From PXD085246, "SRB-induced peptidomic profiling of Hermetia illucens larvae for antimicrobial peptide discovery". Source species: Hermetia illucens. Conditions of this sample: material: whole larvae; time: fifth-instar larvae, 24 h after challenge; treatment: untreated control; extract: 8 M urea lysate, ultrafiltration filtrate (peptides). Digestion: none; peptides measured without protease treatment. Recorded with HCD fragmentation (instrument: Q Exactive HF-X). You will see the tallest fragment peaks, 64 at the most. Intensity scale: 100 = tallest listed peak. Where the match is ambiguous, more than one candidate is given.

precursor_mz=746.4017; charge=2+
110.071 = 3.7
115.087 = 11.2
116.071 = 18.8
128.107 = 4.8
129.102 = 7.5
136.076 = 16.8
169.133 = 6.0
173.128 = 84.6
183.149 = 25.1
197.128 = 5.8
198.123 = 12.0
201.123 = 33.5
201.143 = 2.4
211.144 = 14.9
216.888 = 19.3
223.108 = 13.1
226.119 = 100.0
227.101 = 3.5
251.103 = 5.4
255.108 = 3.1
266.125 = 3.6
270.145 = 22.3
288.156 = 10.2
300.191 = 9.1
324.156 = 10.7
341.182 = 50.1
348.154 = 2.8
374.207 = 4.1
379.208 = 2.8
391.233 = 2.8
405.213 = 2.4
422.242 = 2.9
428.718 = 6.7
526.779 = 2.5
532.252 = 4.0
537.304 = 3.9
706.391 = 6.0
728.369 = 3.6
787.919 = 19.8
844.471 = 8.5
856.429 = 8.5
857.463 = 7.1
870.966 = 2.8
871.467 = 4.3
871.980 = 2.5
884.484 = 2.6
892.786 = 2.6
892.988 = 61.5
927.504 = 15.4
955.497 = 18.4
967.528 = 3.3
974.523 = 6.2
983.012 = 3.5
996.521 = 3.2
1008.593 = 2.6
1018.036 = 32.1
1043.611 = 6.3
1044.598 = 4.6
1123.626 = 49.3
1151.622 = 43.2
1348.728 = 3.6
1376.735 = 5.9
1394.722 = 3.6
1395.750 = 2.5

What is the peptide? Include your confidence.
DRPYPVQVPVPQP
Confidence: confident, 99%

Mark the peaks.
y1 116.07
Imm-Y 136.08
y2-H2O 226.12
y2-NH3 227.10
b2-NH3 255.11
y3-NH3 324.16
y3 341.18
y4-H2O 422.24
b7++ 428.72
b9++ 526.78
b4 532.25
y5 537.30
b6 728.37
b7 856.43
a8 927.50
b8 955.50
y10 1123.63
b10 1151.62
b12 1376.74

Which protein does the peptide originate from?
Uncharacterized protein (HERILL_LOCUS8684, A0A7R8URU7), residues 336 to 348.

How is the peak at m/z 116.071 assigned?
The peak at m/z 116.071 belongs to y1, i.e. the last residue (P), charge 1+.

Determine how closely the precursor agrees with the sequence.
Calculation gives m/z 746.4014, hence an error of +0.5 ppm.